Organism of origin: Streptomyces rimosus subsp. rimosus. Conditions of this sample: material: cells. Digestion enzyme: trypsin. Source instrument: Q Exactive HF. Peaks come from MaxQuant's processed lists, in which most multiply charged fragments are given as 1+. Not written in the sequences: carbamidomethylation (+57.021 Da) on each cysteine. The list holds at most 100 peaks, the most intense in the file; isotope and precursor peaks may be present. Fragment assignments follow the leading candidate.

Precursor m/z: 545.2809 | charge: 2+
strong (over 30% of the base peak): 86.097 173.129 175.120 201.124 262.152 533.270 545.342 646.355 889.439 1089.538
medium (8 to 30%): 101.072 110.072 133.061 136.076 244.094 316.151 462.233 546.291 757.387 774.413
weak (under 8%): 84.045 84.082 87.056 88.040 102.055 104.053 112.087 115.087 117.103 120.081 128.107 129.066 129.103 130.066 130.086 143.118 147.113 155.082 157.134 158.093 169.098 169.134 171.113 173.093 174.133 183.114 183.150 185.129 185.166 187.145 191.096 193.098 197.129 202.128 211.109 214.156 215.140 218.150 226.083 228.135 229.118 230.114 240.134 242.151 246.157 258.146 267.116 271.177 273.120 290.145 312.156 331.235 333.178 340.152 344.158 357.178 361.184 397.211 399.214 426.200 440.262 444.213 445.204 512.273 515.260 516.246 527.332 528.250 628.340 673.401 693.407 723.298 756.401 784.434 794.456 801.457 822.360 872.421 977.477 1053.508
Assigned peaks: y1 +R (175.120); y2 +D (290.145); y3 +A (361.184); y4 +T (462.233); y5 +A (533.270); y6 +L (646.355); y7 +Q (774.413); y8 +D (889.439); b2 +SL (201.124); b3 +D (316.151); b4 +Q (444.213); y1-NH3 (158.093); y2-NH3 (273.120); y3-NH3 (344.158); y4-NH3 (445.204); y5-H2O (515.260); y5-NH3 (516.246); y7-H2O (756.401); y7-NH3 (757.387); y8-NH3 (872.421); b2-H2O (183.114); b4-H2O (426.200); a2 (173.129); int(AT-H2O) (155.082); int(LA-CO) (157.134); int(AT) (173.093); int(LA) (185.129); int(QL-CO) (214.156); int(LD) (229.118); int(QL) (242.151); int(DQ) (244.094); int(LDQ) (357.178); imm Q-NH3 (84.045); imm L/I (86.097); imm D (88.040); imm Q (101.072); imm R-NH3 (112.087); a2 isotope (174.133); b2 isotope (202.128)
Possible sequences: {"SLDQLATADR": 0.99}
Modified residues: none
Monoisotopic mass: 1088.5462 Da
Source protein: Endonuclease YhcR (yhcR2, A0ABY3ZAI3)
Observed mass: 1088.547 Da